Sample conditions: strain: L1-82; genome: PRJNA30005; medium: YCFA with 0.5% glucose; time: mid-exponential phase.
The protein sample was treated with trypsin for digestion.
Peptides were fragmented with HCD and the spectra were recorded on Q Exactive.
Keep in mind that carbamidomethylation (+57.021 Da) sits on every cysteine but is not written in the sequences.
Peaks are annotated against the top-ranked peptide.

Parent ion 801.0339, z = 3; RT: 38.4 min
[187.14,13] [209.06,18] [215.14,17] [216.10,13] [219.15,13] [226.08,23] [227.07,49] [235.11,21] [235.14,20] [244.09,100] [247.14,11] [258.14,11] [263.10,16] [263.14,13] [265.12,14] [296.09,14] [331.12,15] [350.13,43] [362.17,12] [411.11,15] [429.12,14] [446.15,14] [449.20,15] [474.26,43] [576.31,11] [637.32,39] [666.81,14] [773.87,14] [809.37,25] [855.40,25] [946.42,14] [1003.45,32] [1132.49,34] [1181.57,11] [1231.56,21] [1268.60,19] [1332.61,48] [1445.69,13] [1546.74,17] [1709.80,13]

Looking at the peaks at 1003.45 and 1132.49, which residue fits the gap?
The gap amounts to 129.04; the matching residue is glutamate (E) at residue mass 129.04.

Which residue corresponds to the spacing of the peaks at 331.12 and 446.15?
It works out to 115.03, which fits aspartate (D) (residue mass 115.03).

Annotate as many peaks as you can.
y4 = 474.26, y5 +Y = 637.32, y7 +GD = 809.37, y8 +H = 946.42, y9 +G = 1003.45, y10 +E = 1132.49, y11 +V = 1231.56, y12 +T = 1332.61, y12++ = 666.81, y13 +I = 1445.69, y14 +T = 1546.74, y14++ = 773.87, y15 +Y = 1709.80, y15++ = 855.40, b2 +DQ = 244.09, b3 +S = 331.12, b4 +D = 446.15, y2-H2O = 258.14, b2-H2O = 226.08, b2-NH3 = 227.07, b4-NH3 = 429.12, a2 = 216.10, TI-CO internal = 187.14, TI internal = 215.14, FV-CO internal = 219.15, DF-CO internal = 235.11, VY-CO internal = 235.14, FV internal = 247.14, DF internal = 263.10, VY internal = 263.14, YT internal = 265.12, SDF internal = 350.13, DFV internal = 362.17, SDFV internal = 449.20

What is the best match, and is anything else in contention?
* DQSDFVYTITVEGHGDYPTEK 99%